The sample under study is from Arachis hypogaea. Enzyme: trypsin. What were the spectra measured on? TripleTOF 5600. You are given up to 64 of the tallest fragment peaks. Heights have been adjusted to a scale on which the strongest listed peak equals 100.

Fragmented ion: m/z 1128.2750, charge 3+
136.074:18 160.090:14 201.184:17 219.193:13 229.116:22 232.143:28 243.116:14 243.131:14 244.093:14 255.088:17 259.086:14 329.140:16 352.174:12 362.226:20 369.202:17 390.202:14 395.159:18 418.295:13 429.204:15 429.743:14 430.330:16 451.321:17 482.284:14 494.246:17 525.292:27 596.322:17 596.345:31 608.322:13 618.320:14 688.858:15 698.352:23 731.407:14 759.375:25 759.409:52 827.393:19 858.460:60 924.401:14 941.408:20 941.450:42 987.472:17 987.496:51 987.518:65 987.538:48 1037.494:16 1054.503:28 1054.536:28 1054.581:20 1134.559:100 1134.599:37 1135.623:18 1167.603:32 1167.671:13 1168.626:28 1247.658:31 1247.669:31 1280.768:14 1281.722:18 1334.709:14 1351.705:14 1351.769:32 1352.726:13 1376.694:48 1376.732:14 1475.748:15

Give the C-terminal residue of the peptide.
Residue: arginine (R).

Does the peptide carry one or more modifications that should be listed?
Yes, it is modified: an iTRAQ 8-plex tag on the N-terminus.

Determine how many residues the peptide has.
It has 27 residues.

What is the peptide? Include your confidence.
[iTRAQ8plex]-GYAYVEFLEVEAVQEALLLNESELHGR (confidence 99%)

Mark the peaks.
Imm-Y = 136.074; internal VE = 229.116; y2 = 232.143; internal LE = 243.131; internal NE = 244.093; y3-NH3 = 352.174; y3 = 369.202; internal EFL = 390.202; y4 = 482.284; b2 = 525.292; b3 = 596.345; y6 = 698.352; b4 = 759.409; y7 = 827.393; b5 = 858.460; y8-NH3 = 924.401; y8 = 941.450; b6 = 987.518; y9-NH3 = 1037.494; y9 = 1054.536; b7 = 1134.559; y10 = 1167.603; b8 = 1247.658; y12-NH3 = 1334.709; b9 = 1376.694; b10 = 1475.748